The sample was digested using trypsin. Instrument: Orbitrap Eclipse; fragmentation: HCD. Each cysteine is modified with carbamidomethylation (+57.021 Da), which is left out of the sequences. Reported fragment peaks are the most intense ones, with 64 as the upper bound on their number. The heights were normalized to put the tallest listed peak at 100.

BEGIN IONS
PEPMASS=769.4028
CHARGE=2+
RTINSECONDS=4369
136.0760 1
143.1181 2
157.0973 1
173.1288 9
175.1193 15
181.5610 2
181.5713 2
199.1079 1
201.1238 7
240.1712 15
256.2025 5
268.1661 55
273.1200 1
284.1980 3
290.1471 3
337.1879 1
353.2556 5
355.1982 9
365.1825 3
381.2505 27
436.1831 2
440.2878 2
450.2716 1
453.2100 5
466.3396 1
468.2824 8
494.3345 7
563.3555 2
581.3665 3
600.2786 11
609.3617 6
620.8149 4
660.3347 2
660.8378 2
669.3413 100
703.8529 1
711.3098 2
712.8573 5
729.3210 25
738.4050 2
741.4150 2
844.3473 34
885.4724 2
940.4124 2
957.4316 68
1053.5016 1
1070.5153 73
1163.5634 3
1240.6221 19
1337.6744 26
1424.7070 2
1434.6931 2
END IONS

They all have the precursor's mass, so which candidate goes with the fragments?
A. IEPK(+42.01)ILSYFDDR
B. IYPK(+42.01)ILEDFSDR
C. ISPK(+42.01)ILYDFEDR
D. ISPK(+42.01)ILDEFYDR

Choose D, ISPK(+42.01)ILDEFYDR.

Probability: 0.99
Peak assignments:
imm(Y)	136.0760
imm(K(ac))	143.1181
a2	173.1288
y1	175.1193
b2	201.1238
int PK(+42.01)-CO	240.1712
int K(+42.01)I-CO	256.2025
int PK(+42.01)	268.1661
y2-NH3	273.1200
int K(+42.01)I	284.1980
y2	290.1471
int SPK(+42.01)-H2O	337.1879
int SPK(+42.01)	355.1982
int PK(+42.01)I	381.2505
y3-NH3	436.1831
a4	440.2878
b4-H2O	450.2716
y3	453.2100
b4	468.2824
int PK(+42.01)IL	494.3345
b5-H2O	563.3555
b5	581.3665
y4	600.2786
int PK(+42.01)ILD	609.3617
y9++	620.8149
y10-H2O++	660.3347
y10-H2O++ isotope	660.8378
y10++	669.3413
y11-H2O++	703.8529
y5-H2O	711.3098
y11++	712.8573
y5	729.3210
int PK(+42.01)ILDE	738.4050
y6	844.3473
y7-NH3	940.4124
y7	957.4316
y8	1070.5153
y9	1240.6221
y10	1337.6744
y11	1424.7070